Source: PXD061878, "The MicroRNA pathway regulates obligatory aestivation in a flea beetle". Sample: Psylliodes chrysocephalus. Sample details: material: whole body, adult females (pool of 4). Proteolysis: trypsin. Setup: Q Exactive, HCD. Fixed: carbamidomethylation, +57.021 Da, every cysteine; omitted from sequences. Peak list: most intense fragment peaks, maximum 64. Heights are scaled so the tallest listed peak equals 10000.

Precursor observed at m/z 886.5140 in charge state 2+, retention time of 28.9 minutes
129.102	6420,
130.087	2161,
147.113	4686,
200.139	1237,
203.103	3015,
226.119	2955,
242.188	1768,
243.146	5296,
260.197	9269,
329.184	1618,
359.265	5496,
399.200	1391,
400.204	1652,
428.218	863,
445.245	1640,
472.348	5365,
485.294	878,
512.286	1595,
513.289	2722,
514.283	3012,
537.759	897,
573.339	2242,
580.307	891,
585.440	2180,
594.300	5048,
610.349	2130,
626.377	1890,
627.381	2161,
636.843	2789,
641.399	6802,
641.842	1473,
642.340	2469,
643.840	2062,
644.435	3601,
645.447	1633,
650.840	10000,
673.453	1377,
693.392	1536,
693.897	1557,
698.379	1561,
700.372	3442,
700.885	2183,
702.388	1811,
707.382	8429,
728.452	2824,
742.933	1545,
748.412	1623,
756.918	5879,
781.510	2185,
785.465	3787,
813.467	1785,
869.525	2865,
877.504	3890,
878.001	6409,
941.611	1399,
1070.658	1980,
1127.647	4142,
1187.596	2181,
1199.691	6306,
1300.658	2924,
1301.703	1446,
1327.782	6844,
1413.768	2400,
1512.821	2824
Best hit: TTNKKEENEIILVLK, probability 99%
Formula: C78H138N20O26 | Error: +2.4 ppm | Intensity explained: 68% | Backbone bonds with an ion: 12 of 14 | Taxon: Psylliodes chrysocephalus
Peak labels: 129.102 is y1-H2O, 130.087 is y1-NH3, 147.113 is y1, 203.103 is b2, 242.188 is y2-H2O, 243.146 is internal NK, 260.197 is y2, 359.265 is y3, 428.218 is b4-NH3, 445.245 is b4, 472.348 is y4, 537.759 is b9 2+, 573.339 is b5, 585.440 is y5, 594.300 is b10 2+, 641.842 is b11-H2O 2+, 642.340 is b11-NH3 2+, 650.840 is b11 2+, 698.379 is b12-H2O 2+, 702.388 is b6, 707.382 is b12 2+, 728.452 is y12 2+, 748.412 is b13-NH3 2+, 756.918 is b13 2+, 785.465 is y13 2+, 813.467 is b14 2+, 877.504 is p-H2O 2+, 878.001 is p-NH3 2+, 941.611 is y8, 1070.658 is y9, 1187.596 is b10, 1199.691 is y10, 1300.658 is b11, 1327.782 is y11, 1413.768 is b12, 1512.821 is b13